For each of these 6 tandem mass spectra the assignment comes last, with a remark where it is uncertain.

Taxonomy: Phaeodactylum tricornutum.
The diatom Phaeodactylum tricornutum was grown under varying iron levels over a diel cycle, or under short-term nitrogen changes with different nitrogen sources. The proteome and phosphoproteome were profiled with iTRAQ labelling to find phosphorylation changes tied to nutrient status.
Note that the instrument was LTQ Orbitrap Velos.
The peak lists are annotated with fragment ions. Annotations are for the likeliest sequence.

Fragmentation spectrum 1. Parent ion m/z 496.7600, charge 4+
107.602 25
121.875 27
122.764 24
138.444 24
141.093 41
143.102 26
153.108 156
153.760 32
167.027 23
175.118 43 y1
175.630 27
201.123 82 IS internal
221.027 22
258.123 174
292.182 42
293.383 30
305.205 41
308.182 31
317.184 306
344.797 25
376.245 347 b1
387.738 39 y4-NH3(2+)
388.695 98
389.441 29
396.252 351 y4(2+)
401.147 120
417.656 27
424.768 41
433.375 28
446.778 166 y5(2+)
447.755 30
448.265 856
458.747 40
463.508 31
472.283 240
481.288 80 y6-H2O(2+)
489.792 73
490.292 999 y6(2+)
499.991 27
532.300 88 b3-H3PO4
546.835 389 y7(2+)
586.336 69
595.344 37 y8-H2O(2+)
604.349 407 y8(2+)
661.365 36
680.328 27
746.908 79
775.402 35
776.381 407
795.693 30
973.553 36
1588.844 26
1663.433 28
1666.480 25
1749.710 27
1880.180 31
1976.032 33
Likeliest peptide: (itraq8)-AS(ph)SFDISTPSK(itraq8)R - about even, 60% or (itraq8)-ASS(ph)FDISTPSK(itraq8)R - less likely, 35%
The site of the modification is ambiguous.

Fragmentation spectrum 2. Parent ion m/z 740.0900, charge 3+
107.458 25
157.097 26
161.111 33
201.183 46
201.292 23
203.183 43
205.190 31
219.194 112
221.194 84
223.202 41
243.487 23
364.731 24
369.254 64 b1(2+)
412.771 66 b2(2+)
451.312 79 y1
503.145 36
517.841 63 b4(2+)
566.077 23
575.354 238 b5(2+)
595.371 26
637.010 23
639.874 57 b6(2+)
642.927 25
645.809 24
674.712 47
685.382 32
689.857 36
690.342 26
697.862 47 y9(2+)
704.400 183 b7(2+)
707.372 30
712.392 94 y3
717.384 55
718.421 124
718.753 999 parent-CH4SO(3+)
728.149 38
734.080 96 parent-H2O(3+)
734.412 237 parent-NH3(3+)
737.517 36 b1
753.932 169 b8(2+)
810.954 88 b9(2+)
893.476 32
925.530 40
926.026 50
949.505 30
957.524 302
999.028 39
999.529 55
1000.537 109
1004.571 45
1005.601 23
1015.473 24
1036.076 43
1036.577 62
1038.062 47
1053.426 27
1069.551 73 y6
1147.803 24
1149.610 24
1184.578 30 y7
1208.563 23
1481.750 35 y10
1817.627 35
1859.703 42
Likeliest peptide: (itraq8)-K(itraq8)SPIDEEVNM(ox)K(itraq8) - almost certain, 99%
Theoretical neutral mass: 2217.2443 Da
Intensity explained: 55%

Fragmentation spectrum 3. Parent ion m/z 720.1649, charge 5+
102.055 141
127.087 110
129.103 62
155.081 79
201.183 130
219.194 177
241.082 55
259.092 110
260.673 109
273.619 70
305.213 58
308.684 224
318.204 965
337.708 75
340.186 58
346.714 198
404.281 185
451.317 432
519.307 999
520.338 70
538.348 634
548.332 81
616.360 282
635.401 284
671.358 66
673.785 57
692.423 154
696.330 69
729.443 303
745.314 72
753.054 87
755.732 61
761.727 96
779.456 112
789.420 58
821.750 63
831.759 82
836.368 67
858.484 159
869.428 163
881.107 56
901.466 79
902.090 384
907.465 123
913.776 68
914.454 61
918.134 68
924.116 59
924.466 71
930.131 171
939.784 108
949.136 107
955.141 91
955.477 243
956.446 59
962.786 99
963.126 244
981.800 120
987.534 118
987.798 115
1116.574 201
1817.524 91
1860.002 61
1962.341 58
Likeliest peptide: no peptide assigned

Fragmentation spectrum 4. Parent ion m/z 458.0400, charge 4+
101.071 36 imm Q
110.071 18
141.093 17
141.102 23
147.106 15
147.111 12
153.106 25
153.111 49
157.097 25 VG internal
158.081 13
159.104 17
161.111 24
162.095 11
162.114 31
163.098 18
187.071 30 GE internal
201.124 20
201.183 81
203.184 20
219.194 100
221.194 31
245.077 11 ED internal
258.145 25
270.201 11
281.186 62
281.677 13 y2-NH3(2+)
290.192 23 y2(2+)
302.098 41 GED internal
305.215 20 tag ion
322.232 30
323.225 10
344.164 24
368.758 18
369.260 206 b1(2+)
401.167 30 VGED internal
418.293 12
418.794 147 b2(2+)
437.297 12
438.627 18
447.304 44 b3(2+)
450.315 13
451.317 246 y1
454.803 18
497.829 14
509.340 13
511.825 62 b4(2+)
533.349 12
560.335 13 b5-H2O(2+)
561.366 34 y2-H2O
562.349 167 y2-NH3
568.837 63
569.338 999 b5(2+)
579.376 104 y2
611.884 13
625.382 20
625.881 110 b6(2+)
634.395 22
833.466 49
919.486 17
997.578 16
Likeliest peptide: (itraq8)-K(itraq8)VGEDIQK(itraq8) - almost certain, 99%
Theoretical neutral mass: 1828.1186 Da
Intensity explained: 70%

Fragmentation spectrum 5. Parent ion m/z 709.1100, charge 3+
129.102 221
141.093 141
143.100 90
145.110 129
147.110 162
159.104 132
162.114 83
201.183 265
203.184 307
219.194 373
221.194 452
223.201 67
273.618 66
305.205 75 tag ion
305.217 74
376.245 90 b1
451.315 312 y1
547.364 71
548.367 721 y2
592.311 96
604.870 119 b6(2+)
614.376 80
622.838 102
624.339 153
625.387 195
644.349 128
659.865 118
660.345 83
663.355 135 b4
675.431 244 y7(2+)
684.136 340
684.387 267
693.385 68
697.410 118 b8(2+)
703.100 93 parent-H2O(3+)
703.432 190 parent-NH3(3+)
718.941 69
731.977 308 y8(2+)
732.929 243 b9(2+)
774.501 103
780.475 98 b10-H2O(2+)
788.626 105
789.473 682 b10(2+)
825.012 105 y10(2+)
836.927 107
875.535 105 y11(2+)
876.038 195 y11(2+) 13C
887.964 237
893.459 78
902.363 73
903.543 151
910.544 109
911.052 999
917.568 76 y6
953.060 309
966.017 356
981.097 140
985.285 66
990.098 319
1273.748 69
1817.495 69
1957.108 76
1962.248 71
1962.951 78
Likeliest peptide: (itraq8)-ATADLK(itraq8)ANAIPK(itraq8) - almost certain, 99%
Theoretical neutral mass: 2124.3035 Da
Intensity explained: 33%

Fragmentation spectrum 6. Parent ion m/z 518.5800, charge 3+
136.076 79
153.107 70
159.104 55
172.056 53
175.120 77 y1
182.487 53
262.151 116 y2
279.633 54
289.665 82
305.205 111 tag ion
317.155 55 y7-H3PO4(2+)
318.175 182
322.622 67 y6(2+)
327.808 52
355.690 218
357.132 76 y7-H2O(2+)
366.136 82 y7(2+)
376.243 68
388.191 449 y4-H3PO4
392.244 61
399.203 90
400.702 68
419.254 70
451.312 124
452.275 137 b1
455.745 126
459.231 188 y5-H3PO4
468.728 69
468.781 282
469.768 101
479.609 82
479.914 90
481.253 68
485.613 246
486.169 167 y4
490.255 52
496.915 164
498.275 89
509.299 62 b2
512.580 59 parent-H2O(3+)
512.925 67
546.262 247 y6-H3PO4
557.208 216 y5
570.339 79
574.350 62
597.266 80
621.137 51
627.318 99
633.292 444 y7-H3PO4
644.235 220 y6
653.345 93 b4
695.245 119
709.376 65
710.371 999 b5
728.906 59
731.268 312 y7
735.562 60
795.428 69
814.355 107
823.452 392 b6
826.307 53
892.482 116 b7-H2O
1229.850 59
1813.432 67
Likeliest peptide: (itraq8)-FGSGGLSSAGS(ph)SR - more likely than not, 75% or (itraq8)-FGSGGLSSAGSS(ph)R - less likely, 25%
The site of the modification is ambiguous.